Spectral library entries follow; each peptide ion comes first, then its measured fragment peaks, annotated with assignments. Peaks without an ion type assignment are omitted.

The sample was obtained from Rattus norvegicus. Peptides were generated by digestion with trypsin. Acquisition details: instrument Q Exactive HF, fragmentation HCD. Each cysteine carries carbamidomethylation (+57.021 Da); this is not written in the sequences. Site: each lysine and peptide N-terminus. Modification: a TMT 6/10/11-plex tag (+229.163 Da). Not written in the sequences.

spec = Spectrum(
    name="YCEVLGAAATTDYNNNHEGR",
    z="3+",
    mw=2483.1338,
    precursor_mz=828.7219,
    msms={110.071: (77, "imm. H"), 136.076: (158, "imm. Y"), 143.081: (75, "int. AA"), 171.112: (66, "int. LG"), 173.092: (101, "int. AT"), 175.120: (282, "y1"), 200.103: (99, "int. GAA"), 226.119: (71, "int. AAT-H2O"), 230.171: (288, "intact tag"), 232.140: (317, "y2"), 244.129: (66, "int. AAT"), 361.183: (215, "y3"), 420.686: (64, "y7 2+"), 498.241: (192, "y4"), 502.222: (232, "y8 2+"), 553.266: (126, "b2"), 610.259: (128, "y10 2+"), 612.283: (159, "y5"), 652.275: (76, "y11-NH3 2+"), 660.781: (135, "y11 2+"), 682.307: (485, "b3"), 687.793: (68, "y12-NH3 2+"), 696.302: (78, "y12 2+"), 696.801: (85, "y12 2+ M+1"), 726.328: (196, "y6"), 763.361: (74, "b4-H2O"), 781.376: (1000, "b4"), 822.715: (64, "p-H2O 3+"), 823.050: (108, "p-NH3 3+"), 840.372: (305, "y7"), 894.465: (409, "b5"), 951.482: (680, "b6"), 986.405: (68, "y8-NH3"), 1003.434: (471, "y8"), 1022.522: (507, "b7"), 1093.555: (391, "b8"), 1101.430: (67, "y9-NH3"), 1118.463: (404, "y9"), 1164.593: (272, "b9"), 1202.489: (92, "y10-NH3"), 1219.511: (465, "y10"), 1303.537: (79, "y11-NH3"), 1320.556: (513, "y11"), 1391.597: (284, "y12"), 1481.718: (99, "b12"), 1590.694: (65, "y15"), 1591.691: (77, "y15 M+1")}
)
Assignment confidence: 0.99

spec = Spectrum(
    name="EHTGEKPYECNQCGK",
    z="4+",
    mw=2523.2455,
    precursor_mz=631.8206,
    msms={101.071: (67, "imm. Q"), 110.072: (232, "imm. H"), 133.043: (140, "imm. C(cam)"), 136.075: (59, "imm. Y"), 230.171: (778, "intact tag"), 297.167: (70, "y3 2+"), 331.219: (90, "a1"), 359.211: (86, "b1"), 376.276: (418, "y1"), 380.885: (70, "b6 3+"), 381.222: (90, "b6 3+ M+1"), 390.167: (94, "int. PYE"), 403.139: (53, "int. CNQ"), 433.299: (1000, "y2"), 496.270: (56, "b2"), 510.601: (47, "b9 3+"), 550.198: (57, "int. PYEC"), 570.826: (599, "b6 2+"), 593.330: (709, "y3"), 601.961: (95, "b11 3+"), 619.347: (80, "b7 2+"), 644.645: (79, "b12 3+"), 700.882: (140, "b8 2+"), 704.362: (114, "y4-NH3"), 721.391: (115, "y4"), 765.408: (290, "b9 2+"), 783.385: (92, "b5"), 792.296: (51, "int. PYECNQ"), 845.430: (80, "b10 2+"), 902.434: (143, "b11 2+"), 966.469: (102, "b12 2+")}
)
Assignment confidence: 0.99

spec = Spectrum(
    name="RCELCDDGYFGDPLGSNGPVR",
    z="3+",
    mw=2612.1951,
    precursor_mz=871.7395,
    msms={120.081: (114, "imm. F"), 133.042: (12, "imm. C(cam)"), 136.076: (104, "imm. Y"), 175.119: (67, "y1"), 183.149: (51, "int. PL-CO"), 211.145: (23, "int. PL"), 230.170: (27, "intact tag"), 320.124: (35, "int. FGD"), 338.176: (49, "b3 2+"), 354.214: (12, "y3-NH3"), 371.239: (17, "y3"), 386.270: (11, "b1"), 394.717: (21, "b4 2+"), 411.233: (15, "y4-NH3"), 428.261: (46, "y4"), 448.752: (136, "y9 2+"), 474.736: (26, "b5 2+"), 506.267: (10, "y10 2+"), 525.277: (12, "y5-NH3"), 532.247: (291, "b6 2+"), 542.308: (38, "y5"), 580.755: (11, "b7-H2O 2+"), 589.761: (600, "b7 2+"), 618.271: (145, "b8 2+"), 629.338: (51, "y6"), 658.324: (21, "b3-NH3"), 669.332: (16, "y7-NH3"), 675.343: (22, "b3"), 686.363: (244, "y7"), 690.799: (12, "b9-H2O 2+"), 699.803: (259, "b9 2+"), 771.410: (37, "b4-NH3"), 773.337: (136, "b10 2+"), 788.422: (13, "b4"), 799.441: (80, "y8"), 801.848: (65, "b11 2+"), 850.349: (33, "b12-H2O 2+"), 859.363: (726, "b12 2+"), 865.744: (38, "p-H2O 3+"), 866.069: (73, "p-NH3 3+"), 878.485: (21, "y9-H2O"), 879.473: (46, "y9-NH3"), 896.496: (1000, "y9"), 907.892: (33, "b13 2+"), 964.423: (27, "b14 2+"), 1011.526: (57, "y10"), 1063.490: (30, "b6"), 1068.545: (205, "y11"), 1121.988: (13, "b18 2+"), 1178.515: (41, "b7"), 1215.613: (119, "y12"), 1218.507: (28, "b8-NH3"), 1235.540: (51, "b8"), 1370.604: (39, "a9"), 1378.687: (17, "y13"), 1381.584: (12, "b9-NH3"), 1398.602: (63, "b9"), 1435.697: (111, "y14"), 1545.661: (15, "b10"), 1550.729: (41, "y15"), 1602.699: (12, "b11"), 1717.708: (49, "b12")}
)
Assignment confidence: 0.99

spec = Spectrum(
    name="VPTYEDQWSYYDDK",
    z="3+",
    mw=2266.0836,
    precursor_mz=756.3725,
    msms={101.072: (99, "imm. Q"), 102.056: (117, "imm. E"), 136.076: (778, "imm. Y"), 159.092: (1000, "imm. W"), 223.108: (109, "int. SY-CO"), 227.066: (59, "int. ED-H2O"), 230.171: (420, "intact tag"), 244.093: (144, "int. DQ"), 245.075: (54, "int. ED"), 251.103: (49, "int. SY"), 293.114: (49, "int. YE"), 301.244: (98, "a1"), 329.239: (369, "b1"), 376.276: (692, "y1"), 408.141: (57, "int. YED"), 491.304: (418, "y2"), 509.328: (50, "b3-H2O"), 527.341: (213, "b3"), 606.332: (645, "y3"), 690.405: (303, "b4"), 734.300: (36, "int. PTYEDQ"), 769.395: (729, "y4"), 819.447: (284, "b5"), 932.460: (362, "y5"), 934.474: (379, "b6"), 1001.472: (44, "y6-H2O"), 1019.490: (433, "y6"), 1034.536: (75, "a7"), 1062.534: (572, "b7"), 1205.567: (55, "y7"), 1206.575: (70, "y7 M+1"), 1317.643: (98, "b9-H2O")}
)
Assignment confidence: 0.99